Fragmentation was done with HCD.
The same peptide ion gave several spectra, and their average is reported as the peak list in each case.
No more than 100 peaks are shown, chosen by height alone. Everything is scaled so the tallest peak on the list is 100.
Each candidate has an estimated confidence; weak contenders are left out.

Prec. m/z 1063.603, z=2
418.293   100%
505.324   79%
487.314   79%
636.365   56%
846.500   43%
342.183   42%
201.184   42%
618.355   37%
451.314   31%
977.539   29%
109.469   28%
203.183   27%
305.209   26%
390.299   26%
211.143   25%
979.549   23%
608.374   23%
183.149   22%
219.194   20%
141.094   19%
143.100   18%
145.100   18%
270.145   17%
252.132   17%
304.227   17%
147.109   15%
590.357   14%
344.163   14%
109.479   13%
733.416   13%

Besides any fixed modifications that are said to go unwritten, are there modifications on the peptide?
Yes; an iTRAQ 8-plex tag on the N-terminus and an iTRAQ 8-plex tag on K14.

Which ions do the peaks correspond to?
| m/z | ion |
|---|---|
| 418.293 | b1 |
| 505.324 | b2 |
| 487.314 | b2-H2O |
| 636.365 | b3 |
| 846.500 | b5 |
| 342.183 | int. MPI |
| 618.355 | b3-H2O |
| 451.314 | y1 |
| 977.539 | b6 |
| 305.209 | cleaved tag |
| 390.299 | a1 |
| 211.143 | int. PI |
| 979.549 | y6 |
| 608.374 | a3 |
| 183.149 | int. PI-CO |
| 270.145 | int. APT |
| 252.132 | int. APT-H2O |
| 733.416 | b4 |

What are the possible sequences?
{"(+304.21)-ISMPIMVAPTAMQK(+304.21)": "very strong"}

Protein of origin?
Glycolate oxidase 1 (GLO1, Q9LRR9), residues 69 to 82.

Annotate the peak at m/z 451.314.
The peak at m/z 451.314 is y1: the last residue (K), charge 1+.